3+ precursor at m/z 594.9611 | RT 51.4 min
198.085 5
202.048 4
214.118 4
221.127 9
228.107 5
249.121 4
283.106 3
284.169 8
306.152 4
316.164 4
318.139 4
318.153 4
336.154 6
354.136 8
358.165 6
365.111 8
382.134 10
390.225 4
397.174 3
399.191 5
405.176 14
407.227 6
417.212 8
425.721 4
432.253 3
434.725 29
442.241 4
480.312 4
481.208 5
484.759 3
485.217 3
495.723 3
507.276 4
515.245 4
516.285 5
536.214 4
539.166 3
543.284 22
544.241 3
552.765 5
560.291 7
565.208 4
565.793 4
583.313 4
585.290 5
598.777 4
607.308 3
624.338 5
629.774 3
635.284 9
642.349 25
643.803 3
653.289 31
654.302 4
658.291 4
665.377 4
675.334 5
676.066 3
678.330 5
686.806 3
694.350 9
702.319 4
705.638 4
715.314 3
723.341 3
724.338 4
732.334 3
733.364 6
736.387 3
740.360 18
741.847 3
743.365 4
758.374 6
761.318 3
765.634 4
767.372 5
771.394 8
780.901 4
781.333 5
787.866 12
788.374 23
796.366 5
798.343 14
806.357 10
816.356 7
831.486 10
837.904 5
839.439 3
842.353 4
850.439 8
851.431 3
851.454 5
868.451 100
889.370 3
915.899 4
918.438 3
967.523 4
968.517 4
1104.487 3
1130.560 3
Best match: TFSVW[Dioxidation]YVPEVTGTHK, 0.90
Chemical formula: C83H119N19O25
Theoretical neutral mass: 1781.8625 Da
Mass error: -0.5 ppm
Explained intensity: 49%
Backbone bonds with an ion: 10 of 14
Protein's organism: Homo sapiens
Measured neutral mass: 1781.861 Da
Fragment annotation:
- 868.451: y8+
- 653.289: b5+
- 434.725: y8++
- 642.349: y6+
- 543.284: y5+
- 405.176: int SVW[Dioxidation]
- 798.343: b6-H2O+
- 382.134: int W[Dioxidation]Y
- 221.127: a2+
- 635.284: b5-H2O+
- 771.394: y7+
- 417.212: b4-H2O+
- 850.439: y8-H2O+
- 284.169: y2+
- 816.356: b6+
- 336.154: b3+
- 481.208: int VW[Dioxidation]Y
- 624.338: y6-H2O+
- 318.139: b3-H2O+
- 442.241: y4+
- 249.121: b2+
- 425.721: y8-H2O++
- 967.523: y9+
- 565.793: y10++
- 1130.560: y10+
- 851.431: y8-NH3+

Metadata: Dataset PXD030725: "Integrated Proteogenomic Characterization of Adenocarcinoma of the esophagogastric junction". Material from Homo sapiens was analysed. Digest: trypsin. Acquisition instrument: autoflex.